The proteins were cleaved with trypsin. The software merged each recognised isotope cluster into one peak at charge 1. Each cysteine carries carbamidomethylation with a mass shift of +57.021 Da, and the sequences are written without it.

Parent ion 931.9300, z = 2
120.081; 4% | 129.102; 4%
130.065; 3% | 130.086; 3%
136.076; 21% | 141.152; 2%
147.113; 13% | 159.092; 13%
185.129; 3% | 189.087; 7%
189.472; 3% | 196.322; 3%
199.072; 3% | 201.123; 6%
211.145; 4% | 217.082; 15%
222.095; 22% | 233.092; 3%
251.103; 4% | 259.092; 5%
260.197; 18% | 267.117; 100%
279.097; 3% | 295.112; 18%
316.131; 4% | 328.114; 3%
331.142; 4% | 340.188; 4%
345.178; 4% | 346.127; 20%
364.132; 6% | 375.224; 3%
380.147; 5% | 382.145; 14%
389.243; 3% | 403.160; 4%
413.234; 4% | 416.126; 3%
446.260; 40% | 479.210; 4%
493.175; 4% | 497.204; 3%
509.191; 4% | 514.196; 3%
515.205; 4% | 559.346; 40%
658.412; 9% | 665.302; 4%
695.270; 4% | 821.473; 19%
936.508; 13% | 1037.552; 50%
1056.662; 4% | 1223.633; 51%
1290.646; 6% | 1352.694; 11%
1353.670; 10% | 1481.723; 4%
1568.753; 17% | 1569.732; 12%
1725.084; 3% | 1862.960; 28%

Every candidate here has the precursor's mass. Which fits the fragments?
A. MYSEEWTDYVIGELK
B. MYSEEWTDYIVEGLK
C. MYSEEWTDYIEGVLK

A. b and y ions matched: 15 for A, 13 for B and 12 for C.

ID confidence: high
Peak annotations:
129.102	y1-H2O
130.086	y1-NH3
136.076	immonium Y
147.113	y1
159.092	immonium W
189.087	int(SE-CO)
199.072	int(SE-H2O)
217.082	int(SE)
233.092	int(YS-H2O)
251.103	int(YS)
259.092	int(EE)
260.197	y2
267.117	a2
279.097	int(DY)
295.112	b2
316.131	int(EW)
328.114	int(SEE-H2O)
346.127	int(SEE)
364.132	b3-H2O
380.147	int(YSE)
382.145	b3
389.243	y3
403.160	int(WTD)
446.260	y4
493.175	b4-H2O
509.191	int(YSEE)
559.346	y5
658.412	y6
821.473	y7
936.508	y8
1037.552	y9
1223.633	y10
1352.694	y11
1481.723	y12
1568.753	y13